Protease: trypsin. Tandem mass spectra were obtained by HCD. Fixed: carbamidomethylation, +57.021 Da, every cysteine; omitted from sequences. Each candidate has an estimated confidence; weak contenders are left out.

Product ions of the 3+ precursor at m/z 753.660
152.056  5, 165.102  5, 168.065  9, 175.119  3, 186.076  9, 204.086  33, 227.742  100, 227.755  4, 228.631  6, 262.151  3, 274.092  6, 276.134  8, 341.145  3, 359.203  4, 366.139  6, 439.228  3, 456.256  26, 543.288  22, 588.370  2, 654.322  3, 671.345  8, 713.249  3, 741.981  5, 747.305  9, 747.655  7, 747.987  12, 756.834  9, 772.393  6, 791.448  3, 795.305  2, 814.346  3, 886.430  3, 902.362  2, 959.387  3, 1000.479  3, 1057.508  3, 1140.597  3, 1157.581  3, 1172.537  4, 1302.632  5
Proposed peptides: {"FQGNANDPDQN[Deamidated]GNNTQSPPSR": "98%"}
Mods: deamidation on N11; Explained intensity: 42%; Backbone bonds with an ion: 15 of 20; Observed mass: 2257.958 Da
Identified fragments: {"y1": 175.12, "y4²⁺": 228.63, "y2": 262.15, "b2": 276.13, "internal PDQ": 341.15, "y3": 359.20, "y4-NH3": 439.23, "y4": 456.26, "y5": 543.29, "y6-NH3": 654.32, "y6": 671.35, "b7": 747.31, "parent-H2O³⁺": 747.66, "parent-NH3³⁺": 747.99, "y14²⁺": 756.83, "y7": 772.39, "y15²⁺": 814.35, "y8": 886.43, "b9": 959.39, "y9": 1000.48, "y10": 1057.51, "y11": 1172.54}